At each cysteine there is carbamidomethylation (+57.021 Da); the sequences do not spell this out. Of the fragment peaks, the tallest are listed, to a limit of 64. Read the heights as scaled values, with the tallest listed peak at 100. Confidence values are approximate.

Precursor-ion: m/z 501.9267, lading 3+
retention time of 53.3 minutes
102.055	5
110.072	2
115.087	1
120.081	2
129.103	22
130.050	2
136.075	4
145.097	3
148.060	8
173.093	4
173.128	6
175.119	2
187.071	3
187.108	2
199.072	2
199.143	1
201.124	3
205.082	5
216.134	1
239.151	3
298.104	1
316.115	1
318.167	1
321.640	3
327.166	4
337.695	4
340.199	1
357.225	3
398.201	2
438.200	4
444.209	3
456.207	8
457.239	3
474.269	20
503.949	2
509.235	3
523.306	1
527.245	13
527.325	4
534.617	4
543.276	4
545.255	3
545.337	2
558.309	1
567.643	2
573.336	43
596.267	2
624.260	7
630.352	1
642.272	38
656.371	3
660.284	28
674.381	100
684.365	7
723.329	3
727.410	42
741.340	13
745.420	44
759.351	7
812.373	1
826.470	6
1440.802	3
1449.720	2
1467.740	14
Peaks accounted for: y1+ 148.060, y2+ 205.082, y3+ 318.167, y4+ 474.269, y5+ 573.336, y6+ 674.381, y6++ 337.695, y7+ 745.420, b3++ 173.093, b5+ 545.255, b6+ 660.284, b7+ 759.351, y1-H2O+ 130.050, y2-H2O+ 187.071, y4-NH3+ 457.239, y6-H2O+ 656.371, y7-H2O+ 727.410, y8-H2O+ 826.470, b2-H2O+ 199.072, b3-H2O+ 327.166, b4-H2O+ 456.207, b5-H2O+ 527.245, b6-H2O+ 642.272, b6-H2O++ 321.640, b7-H2O+ 741.340, b8-H2O+ 812.373, a1+ 102.055, internal-TV-CO 173.128, internal-TV 201.124, internal-SK 216.134, internal-EAD-H2O 298.104, internal-EAD 316.115, internal-TVR 357.225, internal-KEAD 444.209
Putative peptide: ESKEADVATVRLGE (high, 99%)
Formula: C62H106N18O25 | Calculated monoisotopic mass: 1502.7577 Da | Intensity explained: 79% | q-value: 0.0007 | Protein's organism: Mus musculus

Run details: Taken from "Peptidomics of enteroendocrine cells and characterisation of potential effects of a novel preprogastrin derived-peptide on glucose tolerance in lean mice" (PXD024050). The sample is from Mus musculus. The samples were not digested with a protease. MS instrument: Q Exactive.